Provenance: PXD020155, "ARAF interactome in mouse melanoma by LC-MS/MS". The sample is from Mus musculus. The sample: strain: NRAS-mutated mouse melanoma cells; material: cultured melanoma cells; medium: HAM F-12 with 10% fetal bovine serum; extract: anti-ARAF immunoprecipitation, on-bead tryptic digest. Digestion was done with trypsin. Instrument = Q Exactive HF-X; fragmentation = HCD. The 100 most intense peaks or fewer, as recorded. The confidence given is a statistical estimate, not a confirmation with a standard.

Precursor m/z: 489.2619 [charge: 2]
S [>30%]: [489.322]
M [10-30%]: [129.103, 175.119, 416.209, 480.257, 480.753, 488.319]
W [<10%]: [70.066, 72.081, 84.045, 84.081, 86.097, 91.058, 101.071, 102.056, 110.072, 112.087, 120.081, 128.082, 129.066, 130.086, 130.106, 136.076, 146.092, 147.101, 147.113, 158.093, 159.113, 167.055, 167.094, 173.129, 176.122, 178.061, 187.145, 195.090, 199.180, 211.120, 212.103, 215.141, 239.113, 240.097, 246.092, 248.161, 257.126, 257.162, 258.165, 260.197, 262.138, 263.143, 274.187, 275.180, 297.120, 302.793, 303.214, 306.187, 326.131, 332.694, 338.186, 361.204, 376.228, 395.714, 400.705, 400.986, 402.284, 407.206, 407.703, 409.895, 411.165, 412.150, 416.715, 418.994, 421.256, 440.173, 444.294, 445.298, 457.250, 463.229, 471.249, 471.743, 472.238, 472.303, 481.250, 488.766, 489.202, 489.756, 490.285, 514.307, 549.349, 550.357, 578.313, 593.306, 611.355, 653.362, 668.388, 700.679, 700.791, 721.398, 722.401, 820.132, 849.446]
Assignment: QQGDFVRK, probability 99%
Elemental formula: C42H68N14O13; Theoretical neutral mass: 976.5090 Da; Share of listed intensity explained: 31%; Cleavages seen: 7 of 7; Order not fixed by the main ion series: none
Fragment annotation: 72.08 [imm(V)]; 84.05 [imm(Q-17)]; 84.08 [imm(K-17)]; 101.07 [a1]; 112.09 [imm(R-17)]; 120.08 [imm(F)]; 129.10 [y1-18]; 130.09 [y1-17]; 130.11 [y1-18 13C]; 147.11 [y1]; 239.11 [b2-18]; 240.10 [b2-17]; 257.13 [b2]; 275.18 [y4^2]; 297.12 [b3-17]; 303.21 [y2]; 332.69 [y5^2]; 361.20 [y6^2]; 402.28 [y3]; 407.21 [b7-18^2]; 411.17 [b4-18]; 412.15 [b4-17]; 416.21 [b7^2]; 416.72 [b7^2 13C]; 480.26 [precursor-18^2]; 549.35 [y4]; 550.36 [y4 13C]; 721.40 [y6]; 722.40 [y6 13C]; 849.45 [y7]